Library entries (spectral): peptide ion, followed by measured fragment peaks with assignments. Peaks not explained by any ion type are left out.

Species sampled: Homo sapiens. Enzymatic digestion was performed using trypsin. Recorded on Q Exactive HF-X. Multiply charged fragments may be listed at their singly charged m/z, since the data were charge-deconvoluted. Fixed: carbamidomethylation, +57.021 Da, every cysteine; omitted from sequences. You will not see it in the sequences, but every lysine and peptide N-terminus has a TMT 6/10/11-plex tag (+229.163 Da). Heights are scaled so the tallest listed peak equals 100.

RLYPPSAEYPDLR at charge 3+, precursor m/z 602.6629
102.05 10 Imm-E
136.08 27 Imm-Y
158.09 14 y1-NH3
175.12 62 y1
230.17 100 cleaved tag
288.20 92 y2
482.33 10 b2-NH3
634.42 17 a3
645.39 17 b3-NH3
662.42 16 b3
759.47 18 b4
1047.51 8 y9
1115.64 14 a8
1143.64 35 b8
Confidence: high